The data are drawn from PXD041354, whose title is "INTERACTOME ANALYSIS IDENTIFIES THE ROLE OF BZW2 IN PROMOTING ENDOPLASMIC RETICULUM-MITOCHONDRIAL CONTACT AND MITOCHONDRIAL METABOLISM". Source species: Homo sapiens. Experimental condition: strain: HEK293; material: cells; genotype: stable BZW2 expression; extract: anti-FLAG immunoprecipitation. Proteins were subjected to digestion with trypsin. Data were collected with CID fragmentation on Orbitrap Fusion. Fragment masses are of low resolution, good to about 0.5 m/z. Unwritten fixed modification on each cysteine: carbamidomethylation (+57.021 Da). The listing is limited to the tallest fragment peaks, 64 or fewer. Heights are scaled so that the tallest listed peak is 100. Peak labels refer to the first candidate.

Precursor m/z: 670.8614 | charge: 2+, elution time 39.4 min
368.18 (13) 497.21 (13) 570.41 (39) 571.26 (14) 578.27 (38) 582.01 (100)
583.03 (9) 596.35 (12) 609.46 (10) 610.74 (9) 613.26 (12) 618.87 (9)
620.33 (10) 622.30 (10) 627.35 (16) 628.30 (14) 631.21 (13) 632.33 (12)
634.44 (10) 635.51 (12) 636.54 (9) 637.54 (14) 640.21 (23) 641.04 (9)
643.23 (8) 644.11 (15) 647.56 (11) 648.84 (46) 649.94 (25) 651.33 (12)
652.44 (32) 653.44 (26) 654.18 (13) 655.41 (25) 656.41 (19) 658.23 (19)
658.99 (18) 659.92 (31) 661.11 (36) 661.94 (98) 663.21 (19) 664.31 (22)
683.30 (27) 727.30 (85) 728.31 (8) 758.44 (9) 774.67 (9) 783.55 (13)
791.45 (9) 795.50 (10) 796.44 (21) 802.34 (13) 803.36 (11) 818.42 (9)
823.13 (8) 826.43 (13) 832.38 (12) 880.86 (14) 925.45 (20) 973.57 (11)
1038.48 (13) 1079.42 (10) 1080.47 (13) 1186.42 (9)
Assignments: 368.18 is y3 +NVK[+8.0142]; 497.21 is y4 +E; 596.35 is y5 +V; 683.30 is y6 +S; 796.44 is y7 +L; 925.45 is y8 +E; 1038.48 is y9 +L; 627.35 is y12(2+) +GSA; 658.23 is b7; 973.57 is b10 +SVE; 1186.42 is b12 +NV; 578.27 is y5-H2O; 640.21 is b7-H2O; 727.30 is b8-H2O; 826.43 is b9-H2O; 661.94 is p-H2O(2+); 641.04 is b7-H2O+i; 728.31 is b8-H2O+i
Peptide candidates:
- SGSALELSVENVK[+8.0142] (very high)
Formula: C50[13C]6H97N13[15N]2O22; Precursor mass error: +0.6 ppm; Backbone bonds with an ion: 9 of 12; Protein match: Protein phosphatase 1B (PPM1B, O75688); Residues the ladder does not order: G2-A4, N11-V12